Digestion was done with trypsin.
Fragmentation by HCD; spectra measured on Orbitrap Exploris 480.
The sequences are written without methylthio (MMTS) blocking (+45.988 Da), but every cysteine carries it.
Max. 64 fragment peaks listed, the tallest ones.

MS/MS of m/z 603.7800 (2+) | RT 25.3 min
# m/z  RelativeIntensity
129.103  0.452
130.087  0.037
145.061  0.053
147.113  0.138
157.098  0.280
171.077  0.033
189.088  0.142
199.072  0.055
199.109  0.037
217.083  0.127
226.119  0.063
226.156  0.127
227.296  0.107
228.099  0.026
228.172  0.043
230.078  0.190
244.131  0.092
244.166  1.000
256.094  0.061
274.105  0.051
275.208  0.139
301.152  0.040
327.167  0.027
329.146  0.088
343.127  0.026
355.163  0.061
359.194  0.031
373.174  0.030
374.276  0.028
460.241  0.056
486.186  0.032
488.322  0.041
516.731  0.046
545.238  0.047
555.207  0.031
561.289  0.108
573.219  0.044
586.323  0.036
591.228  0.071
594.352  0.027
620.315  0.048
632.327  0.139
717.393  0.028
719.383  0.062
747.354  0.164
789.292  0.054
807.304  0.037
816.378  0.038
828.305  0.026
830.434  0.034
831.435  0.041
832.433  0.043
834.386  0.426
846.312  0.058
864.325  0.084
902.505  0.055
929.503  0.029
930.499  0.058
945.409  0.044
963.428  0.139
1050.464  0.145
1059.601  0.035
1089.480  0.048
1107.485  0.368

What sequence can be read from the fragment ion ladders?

Precursor: m/z 603.7800; charge: 2+; neutral mass: 1205.545 Da.

y-ion series, C-terminus onward, starting at 19.018 (water plus a proton):
y1 147.113: +128.095 = K
y2 244.166: +97.053 = P
y3 359.194: +115.028 = D
y4 460.241: +101.047 = T
y5 561.289: +101.048 = T
y6 632.327: +71.038 = A
y7 747.354: +115.027 = D
y8 834.386: +87.032 = S
y9 963.428: +129.042 = E
y10 1050.464: +87.036 = S
y11 1107.485: +57.021 = G
Final y -> MH+: 99.07 = V

Stepping through the b ions from the N-terminus, beginning from a proton (1.007):
b(n) 157.098: +156.091 = tentatively R, or G + V, order unknown
b(n) 244.131: +87.033 = S
b(n) 373.174: +129.043 = E

The matched sequence, VGSESDATTDPK, has a theoretical mass of 1205.541 Da.

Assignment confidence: confident, 99%
Assigned peaks:
244.166 y2
129.103 a2
834.386 y8
1107.485 y11
157.098 b2
747.354 y7
1050.464 y10
189.088 internal SE-CO
963.428 y9
632.327 y6
147.113 y1
226.156 y2-H2O
217.083 internal SE
561.289 y5
244.131 b3
226.119 b3-H2O
256.094 internal GSE-H2O
355.163 b4-H2O
460.241 y4
199.072 internal SE-H2O
145.061 internal GS
274.105 internal GSE
1089.480 y11-H2O
545.238 y11-H2O^2
516.731 y10-H2O^2
816.378 y8-H2O
130.087 y1-NH3
359.194 y3
373.174 b4